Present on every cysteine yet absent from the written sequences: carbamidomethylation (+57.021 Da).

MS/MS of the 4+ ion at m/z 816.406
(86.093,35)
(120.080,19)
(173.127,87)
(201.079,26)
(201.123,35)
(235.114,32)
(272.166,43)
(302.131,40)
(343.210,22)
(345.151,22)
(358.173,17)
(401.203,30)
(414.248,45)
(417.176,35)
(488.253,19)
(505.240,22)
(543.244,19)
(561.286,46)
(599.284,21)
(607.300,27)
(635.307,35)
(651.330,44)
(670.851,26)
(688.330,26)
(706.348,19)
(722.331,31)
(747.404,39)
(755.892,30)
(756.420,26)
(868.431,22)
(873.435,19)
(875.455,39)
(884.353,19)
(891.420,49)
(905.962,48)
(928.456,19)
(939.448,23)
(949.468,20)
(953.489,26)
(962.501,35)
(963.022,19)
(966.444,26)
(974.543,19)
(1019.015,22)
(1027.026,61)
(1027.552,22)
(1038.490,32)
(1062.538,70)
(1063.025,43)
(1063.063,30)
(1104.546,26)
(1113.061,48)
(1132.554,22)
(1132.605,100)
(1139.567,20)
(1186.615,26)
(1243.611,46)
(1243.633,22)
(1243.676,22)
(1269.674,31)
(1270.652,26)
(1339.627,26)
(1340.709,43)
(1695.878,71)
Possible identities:
1. SLAESFAANFTAELDNAGLAHGTVQWFAAPR	near certain, 99%
Mods: none
Formula: C147H216N40O45
Matched intensity: 57%
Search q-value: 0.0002
Protein match: Glycine--tRNA ligase beta subunit (glyS, P67031)
Residues: 22-52
Protein's organism: Escherichia coli
Fragment matches: 1132.605 y10, 173.127 a2, 1695.878 y16, 1062.538 y20^2+, 1027.026 y19^2+, 891.420 b9, 905.962 y17^2+, 1113.061 y21^2+, 1243.611 y23^2+, 561.286 int. VQWF, 414.248 y4, 1340.709 y12, 747.404 y6, 875.455 y7, 635.307 b6, 201.123 b2, 962.501 y18^2+, 1038.490 b10, 401.203 b4, 755.892 y14^2+, 1104.546 y21-NH3^2+, 670.851 y12^2+, 688.330 b7-H2O, 953.489 y18-H2O^2+, 1186.615 y22^2+, 1339.627 b13, 343.210 y3, 706.348 b7, 120.080 F immonium

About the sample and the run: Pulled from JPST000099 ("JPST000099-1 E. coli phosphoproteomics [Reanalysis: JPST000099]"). Species of origin: Escherichia coli. The sample: extract: phosphopeptide enrichment. Proteins were digested with trypsin. Acquisition instrument: TripleTOF 5600.